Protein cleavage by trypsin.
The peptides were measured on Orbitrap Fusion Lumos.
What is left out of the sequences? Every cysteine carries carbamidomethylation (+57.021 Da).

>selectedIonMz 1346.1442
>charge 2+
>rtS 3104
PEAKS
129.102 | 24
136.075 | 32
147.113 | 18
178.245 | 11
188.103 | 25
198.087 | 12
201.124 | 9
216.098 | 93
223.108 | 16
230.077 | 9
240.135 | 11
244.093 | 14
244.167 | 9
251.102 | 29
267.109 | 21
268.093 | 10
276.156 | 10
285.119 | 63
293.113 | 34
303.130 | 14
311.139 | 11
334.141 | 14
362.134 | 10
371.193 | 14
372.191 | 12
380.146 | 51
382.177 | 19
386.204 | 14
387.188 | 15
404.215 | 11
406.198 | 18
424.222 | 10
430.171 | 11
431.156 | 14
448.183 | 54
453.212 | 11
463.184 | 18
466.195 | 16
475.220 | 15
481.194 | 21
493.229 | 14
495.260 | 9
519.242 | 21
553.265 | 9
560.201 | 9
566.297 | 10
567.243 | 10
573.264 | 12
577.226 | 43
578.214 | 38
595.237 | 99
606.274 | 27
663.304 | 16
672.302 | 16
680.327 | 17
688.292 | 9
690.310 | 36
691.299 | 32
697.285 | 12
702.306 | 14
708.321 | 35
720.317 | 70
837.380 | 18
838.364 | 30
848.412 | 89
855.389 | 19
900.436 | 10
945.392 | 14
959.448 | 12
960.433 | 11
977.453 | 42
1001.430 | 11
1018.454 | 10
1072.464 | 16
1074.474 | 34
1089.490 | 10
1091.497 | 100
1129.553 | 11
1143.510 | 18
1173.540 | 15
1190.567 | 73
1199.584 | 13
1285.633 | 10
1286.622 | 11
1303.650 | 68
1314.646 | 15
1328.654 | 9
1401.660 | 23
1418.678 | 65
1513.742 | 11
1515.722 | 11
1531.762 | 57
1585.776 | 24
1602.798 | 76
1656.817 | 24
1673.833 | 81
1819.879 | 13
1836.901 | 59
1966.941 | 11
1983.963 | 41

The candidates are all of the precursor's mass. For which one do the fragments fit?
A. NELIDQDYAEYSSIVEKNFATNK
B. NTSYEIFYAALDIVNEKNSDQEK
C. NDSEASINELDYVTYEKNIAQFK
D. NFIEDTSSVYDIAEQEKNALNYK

B, NTSYEIFYAALDIVNEKNSDQEK. How many b and y ions does each candidate match? 2 for A, 25 for B, 2 for C and 3 for D.

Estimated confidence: 99%
Fragment annotation: 129.102 (y1-H2O); 136.075 (Y immonium); 147.113 (y1); 188.103 (a2); 198.087 (b2-H2O); 216.098 (b2); 223.108 (internal SY-CO); 244.093 (internal NE); 251.102 (internal SY); 276.156 (y2); 285.119 (b3-H2O); 293.113 (internal YE); 303.130 (b3); 311.139 (internal FY); 362.134 (internal SYE-H2O); 371.193 (internal AALD); 372.191 (internal NEK); 380.146 (internal SYE); 382.177 (internal FYA); 386.204 (y3-H2O); 387.188 (y3-NH3); 404.215 (y3); 406.198 (internal YEI); 424.222 (internal IFY); 448.183 (b4-H2O); 453.212 (internal FYAA); 466.195 (b4); 481.194 (internal TSYE); 493.229 (internal SYEI); 495.260 (internal IFYA); 519.242 (y4); 553.265 (internal YEIF); 567.243 (a5); 577.226 (b5-H2O); 578.214 (b5-NH3); 595.237 (b5); 606.274 (y5); 680.327 (a6); 690.310 (b6-H2O); 691.299 (b6-NH3); 702.306 (y6-H2O); 708.321 (b6); 720.317 (y6); 837.380 (b7-H2O); 838.364 (b7-NH3); 848.412 (y7); 855.389 (b7); 959.448 (y8-H2O); 960.433 (y8-NH3); 977.453 (y8); 1001.430 (b8-NH3); 1018.454 (b8); 1072.464 (b9-NH3); 1074.474 (y9-NH3); 1089.490 (b9); 1091.497 (y9); 1143.510 (b10-NH3); 1173.540 (y10-NH3); 1190.567 (y10); 1285.633 (y11-H2O); 1286.622 (y11-NH3); 1303.650 (y11); 1401.660 (y12-NH3); 1418.678 (y12); 1513.742 (y13-H2O); 1531.762 (y13); 1585.776 (y14-NH3); 1602.798 (y14); 1656.817 (y15-NH3); 1673.833 (y15); 1819.879 (y16-NH3); 1836.901 (y16); 1966.941 (y17-NH3); 1983.963 (y17)